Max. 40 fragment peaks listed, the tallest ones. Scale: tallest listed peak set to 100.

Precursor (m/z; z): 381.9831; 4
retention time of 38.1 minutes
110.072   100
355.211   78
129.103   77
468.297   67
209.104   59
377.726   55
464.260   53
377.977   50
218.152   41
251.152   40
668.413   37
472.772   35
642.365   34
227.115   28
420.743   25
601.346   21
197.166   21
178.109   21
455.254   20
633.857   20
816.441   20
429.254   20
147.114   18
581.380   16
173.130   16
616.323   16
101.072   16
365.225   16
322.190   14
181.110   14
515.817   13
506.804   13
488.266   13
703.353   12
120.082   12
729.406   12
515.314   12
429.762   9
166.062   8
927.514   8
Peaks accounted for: 147.114 (y1 +K), 218.152 (y2 +A), 355.211 (y3 +H), 178.109 (y3++), 468.297 (y4 +I), 581.380 (y5 +I), 668.413 (y6 +S), 642.365 (y11++), 365.225 (b6++), 429.254 (b7++ +Q), 472.772 (b8++ +S), 129.103 (y1-H2O), 633.857 (y11-NH3++), 420.743 (b7-NH3++), 927.514 (b8-NH3), 464.260 (b8-NH3++), 377.726 (parent-NH3++++), 181.110 (HA-CO internal), 209.104 (HA internal), 251.152 (IH internal), 322.190 (IHA internal), 488.266 (SRPF internal), 101.072 (immonium Q), 110.072 (immonium H), 120.082 (immonium F), 377.977 (parent-NH3++++ M+1)
Call: KLSRPFQSIIHAK (confidence 99%)
Chemical formula: C70H117N21O17; Calculated monoisotopic mass: 1523.8936 Da; Mass error: +6.3 ppm; Explained intensity: 81%; Bond coverage: 8 of 12; Protein: Mitogen-activated protein kinase 14 (MAPK14, Q16539); Taxon: Homo sapiens

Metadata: Biological source: Homo sapiens. The sample: extract: whole proteome; method: triplex SILAC (light/medium/heavy), basic reversed-phase fractionation, Q Exactive; silac mix: light DMSO, medium lenalidomide 1 uM, heavy lenalidomide 10 uM; fraction: 24. Digestion protease: trypsin. Fragmentation type: HCD.